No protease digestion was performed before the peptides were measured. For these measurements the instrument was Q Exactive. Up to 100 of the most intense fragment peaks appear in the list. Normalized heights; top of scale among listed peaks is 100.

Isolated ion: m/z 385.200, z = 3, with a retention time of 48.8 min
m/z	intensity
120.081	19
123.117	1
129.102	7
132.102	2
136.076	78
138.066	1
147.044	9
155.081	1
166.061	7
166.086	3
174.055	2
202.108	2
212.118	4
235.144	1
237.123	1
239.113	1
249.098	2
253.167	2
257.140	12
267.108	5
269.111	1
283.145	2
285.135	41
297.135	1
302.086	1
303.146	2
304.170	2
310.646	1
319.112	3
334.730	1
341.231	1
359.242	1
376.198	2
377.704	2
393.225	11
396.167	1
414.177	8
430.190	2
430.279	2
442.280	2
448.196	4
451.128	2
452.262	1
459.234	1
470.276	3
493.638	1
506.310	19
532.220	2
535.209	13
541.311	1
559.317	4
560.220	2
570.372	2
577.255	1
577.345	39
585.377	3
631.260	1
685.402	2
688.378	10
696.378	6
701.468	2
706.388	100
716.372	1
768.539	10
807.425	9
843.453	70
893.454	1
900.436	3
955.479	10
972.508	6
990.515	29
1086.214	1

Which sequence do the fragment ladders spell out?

Neutral mass 1152.578 Da (precursor m/z 385.200, 3+).

y ladder as read from the C-terminus, with water plus a proton (19.018) as the base:
y1 166.086: +147.068 = F
y2 237.123: +71.037 = A
y3 393.225: +156.102 = R
y4 506.310: +113.085 = L/I
y5 577.345: +71.035 = A
y6 706.388: +129.043 = E
y7 843.453: +137.065 = H
y8 990.515: +147.062 = F
Spacing between the final y ion and MH+: 163.07 = Y

The match is YFHEALRAF (calculated mass 1152.572 Da). Telling L from I takes more than these masses.

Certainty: 0.99
Assigned peaks:
706.388 y6
136.076 Imm-Y
843.453 y7
285.135 FH internal
577.345 y5
990.515 y8
506.310 y4
120.081 Imm-F
257.140 FH-CO internal
393.225 y3
688.378 y6-H2O
414.177 FHE internal
972.508 y8-H2O
267.108 HE internal
448.196 b3
166.086 y1
900.436 b7-NH3
283.145 a2
376.198 y3-NH3
430.190 b3-H2O
249.098 HE-H2O internal
239.113 HE-CO internal
237.123 y2
396.167 FHE-H2O internal
341.231 ALR internal
459.234 b7^2